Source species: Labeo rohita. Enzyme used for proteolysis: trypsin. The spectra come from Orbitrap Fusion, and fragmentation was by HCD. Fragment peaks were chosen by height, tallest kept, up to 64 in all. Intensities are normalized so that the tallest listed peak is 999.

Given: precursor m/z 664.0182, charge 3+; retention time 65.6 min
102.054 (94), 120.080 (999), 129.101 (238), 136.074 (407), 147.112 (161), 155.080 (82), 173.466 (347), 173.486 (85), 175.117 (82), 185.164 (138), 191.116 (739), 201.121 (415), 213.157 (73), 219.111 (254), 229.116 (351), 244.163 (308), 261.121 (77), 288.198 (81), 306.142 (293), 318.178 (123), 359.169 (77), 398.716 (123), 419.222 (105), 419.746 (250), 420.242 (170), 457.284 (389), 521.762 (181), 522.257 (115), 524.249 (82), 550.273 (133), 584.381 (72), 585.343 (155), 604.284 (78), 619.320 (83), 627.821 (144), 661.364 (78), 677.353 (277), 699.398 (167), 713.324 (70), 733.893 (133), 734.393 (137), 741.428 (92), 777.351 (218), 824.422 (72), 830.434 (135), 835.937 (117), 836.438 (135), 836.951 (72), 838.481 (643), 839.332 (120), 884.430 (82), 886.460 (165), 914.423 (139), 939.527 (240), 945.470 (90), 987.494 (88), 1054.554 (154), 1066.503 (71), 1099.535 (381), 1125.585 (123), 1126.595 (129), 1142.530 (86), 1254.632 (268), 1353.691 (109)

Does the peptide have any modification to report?
No reportable modification.

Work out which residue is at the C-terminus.
K = lysine.

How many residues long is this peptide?
Its length is 19 residues.

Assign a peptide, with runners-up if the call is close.
* AFTGFIVEADTPGVQPGRK (prob. 99%)

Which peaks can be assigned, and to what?
m/z 102.054: E immonium
m/z 120.080: F immonium
m/z 129.101: y1-H2O
m/z 147.112: y1
m/z 155.080: internal-PG
m/z 185.164: internal-IV-CO
m/z 191.116: a2
m/z 201.121: internal-VE-CO
m/z 213.157: internal-IV
m/z 219.111: b2
m/z 229.116: internal-VE
m/z 306.142: internal-FTG
m/z 318.178: internal-GFI
m/z 359.169: b4-H2O
m/z 419.222: internal-TGFI
m/z 419.746: y8(2+)
m/z 457.284: y4
m/z 524.249: b5
m/z 585.343: y5
m/z 619.320: b6-H2O
m/z 627.821: y12(2+)
m/z 677.353: y13(2+)
m/z 733.893: y14(2+)
m/z 734.393: y14(2+) 13C
m/z 741.428: y7
m/z 835.937: y16(2+)
m/z 836.438: y16(2+) 13C
m/z 838.481: y8
m/z 886.460: y17(2+)
m/z 939.527: y9
m/z 1054.554: y10
m/z 1125.585: y11
m/z 1126.595: y11 13C
m/z 1254.632: y12
m/z 1353.691: y13

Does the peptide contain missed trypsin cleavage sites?
1, namely after R18.

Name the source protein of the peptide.
Medium-chain specific acyl-CoA dehydrogenase, mitochondrial (ROHU_033203, A0A498LBY9), residues 220 to 238.